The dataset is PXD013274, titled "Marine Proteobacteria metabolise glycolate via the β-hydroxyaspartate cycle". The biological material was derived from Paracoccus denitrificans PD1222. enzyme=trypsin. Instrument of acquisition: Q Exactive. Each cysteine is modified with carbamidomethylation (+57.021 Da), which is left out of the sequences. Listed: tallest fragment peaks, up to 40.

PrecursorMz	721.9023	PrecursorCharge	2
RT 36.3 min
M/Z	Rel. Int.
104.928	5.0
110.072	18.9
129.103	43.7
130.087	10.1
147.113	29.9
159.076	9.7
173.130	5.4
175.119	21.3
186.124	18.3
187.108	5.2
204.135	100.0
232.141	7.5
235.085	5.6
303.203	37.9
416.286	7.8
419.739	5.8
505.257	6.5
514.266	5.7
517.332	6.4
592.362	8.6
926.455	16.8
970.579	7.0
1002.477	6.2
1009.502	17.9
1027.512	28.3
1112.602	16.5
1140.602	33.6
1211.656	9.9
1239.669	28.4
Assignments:
ion	m/z
y1-H2O	129.103
y1-NH3	130.087
y1	147.113
internal-AS	159.076
y2-H2O	186.124
y2-NH3	187.108
y2	204.135
y3	303.203
y4	416.286
b11-H2O²⁺	505.257
b11²⁺	514.266
y5	517.332
y12²⁺	592.362
b11-H2O	1009.502
b11	1027.512
a12	1112.602
b12	1140.602
b13	1239.669
Putative peptide: GSDGRPVASVTLVGK
P(correct): 99%
Modified residues: none | Molecular formula: C61H107N19O21 | Precursor mass error: +0.8 ppm | Explained intensity: 79% | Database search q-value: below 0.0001